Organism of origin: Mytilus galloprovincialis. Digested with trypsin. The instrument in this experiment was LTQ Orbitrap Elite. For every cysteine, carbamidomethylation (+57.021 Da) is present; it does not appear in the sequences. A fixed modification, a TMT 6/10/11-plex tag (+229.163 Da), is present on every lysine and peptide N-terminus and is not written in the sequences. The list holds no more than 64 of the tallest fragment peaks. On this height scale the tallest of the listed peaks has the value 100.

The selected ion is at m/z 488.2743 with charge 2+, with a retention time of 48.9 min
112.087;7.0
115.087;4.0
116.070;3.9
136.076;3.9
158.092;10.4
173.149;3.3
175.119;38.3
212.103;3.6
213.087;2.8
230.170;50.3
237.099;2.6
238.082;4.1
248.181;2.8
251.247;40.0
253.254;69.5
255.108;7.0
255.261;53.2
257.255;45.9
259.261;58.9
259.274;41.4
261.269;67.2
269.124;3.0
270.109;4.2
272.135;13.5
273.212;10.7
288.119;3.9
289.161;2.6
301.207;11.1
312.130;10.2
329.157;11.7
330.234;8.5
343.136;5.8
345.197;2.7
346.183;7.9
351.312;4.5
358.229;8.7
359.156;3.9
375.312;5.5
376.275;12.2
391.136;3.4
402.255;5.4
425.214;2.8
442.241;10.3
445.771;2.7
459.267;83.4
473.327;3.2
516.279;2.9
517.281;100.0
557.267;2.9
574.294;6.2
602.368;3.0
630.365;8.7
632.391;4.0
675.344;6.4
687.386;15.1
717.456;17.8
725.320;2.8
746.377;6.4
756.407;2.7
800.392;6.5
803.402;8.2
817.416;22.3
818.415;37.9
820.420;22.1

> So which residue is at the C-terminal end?
R (arginine).

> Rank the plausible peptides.
* ATDIGNR	99%

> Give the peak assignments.
ion	m/z
immonium R-NH3	112.087
y1-NH3	158.092
y1	175.119
cleaved tag	230.170
y2-NH3	272.135
a1	273.212
y2	289.161
b1	301.207
y3-NH3	329.157
y3	346.183
b2	402.255
y4-NH3	442.241
y4	459.267
b3	517.281
y5-NH3	557.267
y5	574.294
a4	602.368
b4	630.365
y6	675.344
b5	687.386

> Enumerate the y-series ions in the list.
y1, y2, y3, y4, y5 and y6.